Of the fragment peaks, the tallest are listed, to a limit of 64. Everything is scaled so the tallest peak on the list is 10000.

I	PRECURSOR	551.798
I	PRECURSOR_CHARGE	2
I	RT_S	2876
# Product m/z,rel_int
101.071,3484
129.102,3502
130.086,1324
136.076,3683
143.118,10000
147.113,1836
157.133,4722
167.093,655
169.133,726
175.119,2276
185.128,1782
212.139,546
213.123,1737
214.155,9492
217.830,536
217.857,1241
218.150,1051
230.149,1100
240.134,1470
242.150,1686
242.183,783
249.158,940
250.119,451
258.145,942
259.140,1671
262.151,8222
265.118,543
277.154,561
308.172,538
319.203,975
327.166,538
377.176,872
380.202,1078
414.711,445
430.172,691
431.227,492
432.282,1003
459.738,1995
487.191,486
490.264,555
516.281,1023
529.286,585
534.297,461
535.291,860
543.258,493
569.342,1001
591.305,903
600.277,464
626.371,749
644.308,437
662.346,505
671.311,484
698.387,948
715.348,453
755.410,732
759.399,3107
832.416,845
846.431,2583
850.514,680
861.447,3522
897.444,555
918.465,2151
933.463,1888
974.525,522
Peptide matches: {"ALYE(cam)HLTAK": 0.25, "(cam)-ALYEHLTAK": 0.25, "ALYEH(cam)LTAK": 0.20}
Too few site-determining ions to place the modification firmly.
Identified fragments under the best match:
129.102	y1-H2O
130.086	y1-NH3
136.076	immonium Y
147.113	y1
157.133	a2
185.128	b2
218.150	y2
432.282	y4
459.738	y7 2+
487.191	internal YE(cam)H
516.281	y8 2+
569.342	y5
600.277	internal LYE(cam)H
671.311	b5
755.410	y6
918.465	y7

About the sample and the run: Sample source (organism): Homo sapiens. Experimental condition: material: CD4+ T helper cells (TH0 culture); treatment: UV crosslinking; extract: oligo-dT RNA interactome capture eluate, RNase treated. Enzyme: trypsin. Mass spectrometer: Q Exactive HF. Fragmentation method: HCD.